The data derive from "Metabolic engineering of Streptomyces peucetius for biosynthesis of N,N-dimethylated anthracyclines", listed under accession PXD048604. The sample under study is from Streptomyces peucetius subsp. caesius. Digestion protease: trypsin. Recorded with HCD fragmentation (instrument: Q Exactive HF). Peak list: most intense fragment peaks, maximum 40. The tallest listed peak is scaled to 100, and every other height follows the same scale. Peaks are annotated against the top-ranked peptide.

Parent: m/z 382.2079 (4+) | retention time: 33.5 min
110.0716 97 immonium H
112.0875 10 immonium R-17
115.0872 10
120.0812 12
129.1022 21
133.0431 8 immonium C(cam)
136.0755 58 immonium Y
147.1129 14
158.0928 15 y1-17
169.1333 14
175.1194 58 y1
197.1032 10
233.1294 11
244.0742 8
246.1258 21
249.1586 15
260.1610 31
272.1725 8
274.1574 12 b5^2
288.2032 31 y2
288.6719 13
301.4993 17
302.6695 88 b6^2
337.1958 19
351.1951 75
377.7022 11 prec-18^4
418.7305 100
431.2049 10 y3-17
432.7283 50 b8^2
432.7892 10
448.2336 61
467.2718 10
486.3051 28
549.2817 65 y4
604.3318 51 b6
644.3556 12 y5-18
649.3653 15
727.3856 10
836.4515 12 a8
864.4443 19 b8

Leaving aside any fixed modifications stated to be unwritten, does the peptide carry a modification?
Yes, the following: carbamidomethylation on C11.

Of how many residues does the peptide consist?
13 residues.

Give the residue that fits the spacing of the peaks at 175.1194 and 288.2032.
For a gap of 113.0838, the match is leucine or isoleucine (L/I), with residue mass 113.0841.

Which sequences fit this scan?
1. HGRPVGPYLTC(+57.02)LR - 0.99

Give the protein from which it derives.
PadR family transcriptional regulator (OGH68_01325, A0ABY6I3A6), residues 148 to 160.

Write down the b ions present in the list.
b5, b6 and b8.